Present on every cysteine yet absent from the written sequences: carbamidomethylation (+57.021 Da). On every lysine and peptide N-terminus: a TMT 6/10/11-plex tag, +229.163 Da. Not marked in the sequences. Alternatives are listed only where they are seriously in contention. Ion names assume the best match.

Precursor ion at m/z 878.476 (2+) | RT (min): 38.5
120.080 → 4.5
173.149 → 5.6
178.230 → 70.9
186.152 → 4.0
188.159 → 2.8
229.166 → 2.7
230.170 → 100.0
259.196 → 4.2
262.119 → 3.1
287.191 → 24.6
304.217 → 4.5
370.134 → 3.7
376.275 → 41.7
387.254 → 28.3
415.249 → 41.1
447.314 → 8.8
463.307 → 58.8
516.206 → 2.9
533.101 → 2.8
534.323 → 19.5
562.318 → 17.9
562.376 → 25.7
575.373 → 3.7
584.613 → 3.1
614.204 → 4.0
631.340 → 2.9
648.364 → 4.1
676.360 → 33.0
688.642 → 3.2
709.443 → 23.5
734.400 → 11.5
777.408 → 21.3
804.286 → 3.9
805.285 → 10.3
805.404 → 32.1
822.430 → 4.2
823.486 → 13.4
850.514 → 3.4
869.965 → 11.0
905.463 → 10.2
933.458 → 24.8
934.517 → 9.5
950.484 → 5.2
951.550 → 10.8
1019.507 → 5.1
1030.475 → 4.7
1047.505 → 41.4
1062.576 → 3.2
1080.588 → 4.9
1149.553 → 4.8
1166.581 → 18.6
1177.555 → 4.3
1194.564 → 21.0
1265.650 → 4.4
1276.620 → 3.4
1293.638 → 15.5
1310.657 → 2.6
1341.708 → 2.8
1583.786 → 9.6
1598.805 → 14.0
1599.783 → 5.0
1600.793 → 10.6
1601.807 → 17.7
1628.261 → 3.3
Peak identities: 376.275 = y_1; 463.307 = y_2; 562.376 = y_3; 709.443 = y_4; 823.486 = y_5; 951.550 = y_6; 1080.588 = y_7; 1341.708 = y_9; 287.191 = b_1; 415.249 = b_2; 562.318 = b_3; 676.360 = b_4; 805.404 = b_5; 933.458 = b_6; 1047.505 = b_7; 1194.564 = b_8; 1293.638 = b_9; 934.517 = y_6-NH3; 1062.576 = y_7-H2O; 1030.475 = b_7-NH3; 1177.555 = b_8-NH3; 1276.620 = b_9-NH3; 259.196 = a_1; 387.254 = a_2; 534.323 = a_3; 648.364 = a_4; 777.408 = a_5; 905.463 = a_6; 1019.507 = a_7; 1166.581 = a_8; 1265.650 = a_9; 869.965 = precursor-NH3 2+; 262.119 = internal-FN; 120.080 = imm(F); 230.170 = cleaved tag
Ranking:
#1 GQFNEQNFVSK (99%)
PTMs: only the fixed ones; Calculated monoisotopic mass: 1754.9357 Da; Share of listed intensity explained: 75%; Organism: Rattus norvegicus; Precursor neutral mass: 1754.937 Da

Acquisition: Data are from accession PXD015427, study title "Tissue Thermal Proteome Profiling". The specimen is from Rattus norvegicus. Protease: trypsin. The instrument was Q Exactive, and the fragmentation method was HCD.